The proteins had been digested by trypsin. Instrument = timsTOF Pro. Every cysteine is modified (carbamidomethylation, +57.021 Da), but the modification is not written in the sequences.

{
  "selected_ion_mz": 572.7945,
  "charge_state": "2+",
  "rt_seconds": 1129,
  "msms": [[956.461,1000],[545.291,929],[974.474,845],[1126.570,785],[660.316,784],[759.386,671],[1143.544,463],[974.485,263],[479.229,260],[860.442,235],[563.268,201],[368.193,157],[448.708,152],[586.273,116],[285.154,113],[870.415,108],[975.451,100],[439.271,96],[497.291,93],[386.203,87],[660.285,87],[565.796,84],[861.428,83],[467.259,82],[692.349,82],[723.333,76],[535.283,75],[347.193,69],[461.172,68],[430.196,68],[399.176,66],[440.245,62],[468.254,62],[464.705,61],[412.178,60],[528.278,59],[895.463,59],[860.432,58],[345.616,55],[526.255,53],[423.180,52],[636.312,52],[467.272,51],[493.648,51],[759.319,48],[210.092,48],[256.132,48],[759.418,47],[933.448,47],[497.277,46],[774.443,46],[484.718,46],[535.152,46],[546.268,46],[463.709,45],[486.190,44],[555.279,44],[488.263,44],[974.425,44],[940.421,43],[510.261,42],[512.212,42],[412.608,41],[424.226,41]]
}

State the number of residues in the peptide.
Peptide length = 11 residues.

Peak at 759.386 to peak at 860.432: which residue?
A residue mass of 101.048, that of threonine (T), matches the observed gap of 101.046.

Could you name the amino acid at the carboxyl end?
Lysine, written K.

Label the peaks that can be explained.
y3: 347.193
y5: 545.291
y6: 660.316
y7: 759.386
y8: 860.432
y9: 974.474
b3: 285.154
b4: 386.203
y9-18: 956.461
y9-17^2: 479.229
y10-18^2: 535.283
b4-18: 368.193
b5-18: 467.259

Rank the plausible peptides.
GINTVDPTAEK - 99%

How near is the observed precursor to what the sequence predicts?
The calculated value is m/z 572.7959, and the resulting error is -2.4 ppm.